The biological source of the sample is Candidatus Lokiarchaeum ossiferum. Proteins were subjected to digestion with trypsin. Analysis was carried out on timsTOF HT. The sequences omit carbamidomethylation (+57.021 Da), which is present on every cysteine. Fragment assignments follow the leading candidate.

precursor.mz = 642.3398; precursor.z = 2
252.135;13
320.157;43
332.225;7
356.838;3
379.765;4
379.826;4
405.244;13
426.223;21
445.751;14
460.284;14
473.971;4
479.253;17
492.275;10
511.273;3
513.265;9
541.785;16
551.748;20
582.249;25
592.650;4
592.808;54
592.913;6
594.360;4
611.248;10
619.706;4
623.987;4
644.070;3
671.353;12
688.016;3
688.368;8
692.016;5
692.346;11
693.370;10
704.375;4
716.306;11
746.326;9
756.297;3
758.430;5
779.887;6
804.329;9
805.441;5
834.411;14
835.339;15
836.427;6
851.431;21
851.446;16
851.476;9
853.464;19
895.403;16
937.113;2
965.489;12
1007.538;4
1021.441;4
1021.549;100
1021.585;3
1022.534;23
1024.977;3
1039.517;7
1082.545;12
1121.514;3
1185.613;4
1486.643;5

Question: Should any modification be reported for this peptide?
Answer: No, none.

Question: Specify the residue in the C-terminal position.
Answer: It is lysine (K).

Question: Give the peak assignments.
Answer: 320.16 -> b3 | 332.23 -> y3 | 426.22 -> y7(2+) | 460.28 -> y4 | 511.27 -> y9(2+) | 592.81 -> y10(2+) | 671.35 -> y6-NH3 | 688.37 -> y6 | 692.35 -> b6-H2O | 834.41 -> y7-NH3 | 851.43 -> y7 | 1021.55 -> y9

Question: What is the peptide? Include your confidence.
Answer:
1. VYGIYNNQGKK 0.99

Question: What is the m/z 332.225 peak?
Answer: Ion y3 is the peak at m/z 332.225: the last 3 residues (GKK), charge 1+.